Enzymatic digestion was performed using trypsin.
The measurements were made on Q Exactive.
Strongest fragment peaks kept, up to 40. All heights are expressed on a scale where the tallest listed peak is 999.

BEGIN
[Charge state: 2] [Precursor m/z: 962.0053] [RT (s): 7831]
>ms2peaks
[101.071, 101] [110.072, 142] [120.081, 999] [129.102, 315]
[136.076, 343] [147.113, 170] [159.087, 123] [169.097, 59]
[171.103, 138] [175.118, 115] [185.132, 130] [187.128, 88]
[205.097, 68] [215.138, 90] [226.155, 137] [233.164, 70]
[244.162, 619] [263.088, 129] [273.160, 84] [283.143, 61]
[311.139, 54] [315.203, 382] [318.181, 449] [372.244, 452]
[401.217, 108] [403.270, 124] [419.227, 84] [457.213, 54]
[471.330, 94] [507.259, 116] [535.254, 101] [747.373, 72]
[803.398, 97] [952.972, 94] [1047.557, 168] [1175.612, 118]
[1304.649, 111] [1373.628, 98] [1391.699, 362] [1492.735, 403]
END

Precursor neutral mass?
Mass (neutral) 1921.996 Da, computed as (m/z − 1.00728) × 2.

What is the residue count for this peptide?
16 amino acid residues.

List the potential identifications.
LGFLTSEQFDQWVKPK
Conf.: confident

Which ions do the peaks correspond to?
147.113,y1
244.162,y2
471.330,y4
1047.557,y8
1175.612,y9
1304.649,y10
1391.699,y11
1492.735,y12
803.398,y13 2+
318.181,b3
129.102,y1-H2O
226.155,y2-H2O
205.097,int. GF
215.138,int. LT
419.227,int. GFLT
101.071,imm Q
120.081,imm F